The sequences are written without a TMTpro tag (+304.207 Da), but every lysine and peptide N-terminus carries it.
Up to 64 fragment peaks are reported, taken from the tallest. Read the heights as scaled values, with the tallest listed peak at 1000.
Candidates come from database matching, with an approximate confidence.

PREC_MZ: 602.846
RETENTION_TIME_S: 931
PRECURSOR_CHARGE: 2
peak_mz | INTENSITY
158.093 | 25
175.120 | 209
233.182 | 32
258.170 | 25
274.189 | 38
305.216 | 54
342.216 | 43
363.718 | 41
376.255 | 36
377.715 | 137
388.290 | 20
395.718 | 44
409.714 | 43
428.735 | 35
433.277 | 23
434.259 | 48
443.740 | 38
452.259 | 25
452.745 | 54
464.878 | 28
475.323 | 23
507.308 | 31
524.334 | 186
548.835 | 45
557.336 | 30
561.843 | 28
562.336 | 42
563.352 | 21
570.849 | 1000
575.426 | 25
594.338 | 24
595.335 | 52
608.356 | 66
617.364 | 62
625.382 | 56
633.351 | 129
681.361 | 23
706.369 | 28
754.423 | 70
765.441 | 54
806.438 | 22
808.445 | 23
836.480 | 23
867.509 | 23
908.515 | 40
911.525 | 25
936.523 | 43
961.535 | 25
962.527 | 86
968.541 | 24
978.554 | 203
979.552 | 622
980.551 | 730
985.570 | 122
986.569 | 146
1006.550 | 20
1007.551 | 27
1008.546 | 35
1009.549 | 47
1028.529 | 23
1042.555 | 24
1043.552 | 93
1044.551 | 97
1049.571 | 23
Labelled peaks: y1 (175.120), y2 (274.189), y4 (524.334), y5 (625.382), b1 (376.255), b2 (433.277), b4 (681.361), b5 2+ (409.714), y1-NH3 (158.093), y4-NH3 (507.308), y5-NH3 (608.356), y7-CH4SO (765.441), b4-CH4SO (617.364), b5-CH4SO (754.423), b6-CH4SO (867.509), precursor-CH4SO 2+ (570.849), precursor-NH3 2+ (594.338), tag ion (305.216)
Proposed sequence: AGM[+15.9949]THIVR
Match probability: 90%
PTMs: oxidation on M3
Formula: C45[13C]7H90N14[15N]2O14S
Monoisotopic mass: 1203.6719 Da
Share of listed intensity explained: 37%
Protein: Large ribosomal subunit protein uL3 (Rpl3, P27659)
Neutral mass: 1203.677 Da
Residues whose order the peaks leave open: none

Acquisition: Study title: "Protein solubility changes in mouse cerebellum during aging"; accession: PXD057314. In terms of species, the sample is from Mus musculus. Recorded for this sample: run type: fraction series; material: cerebellum; fraction: 54. Digestion was done with trypsin. Mass spectrometer Orbitrap Exploris 480, fragmentation HCD.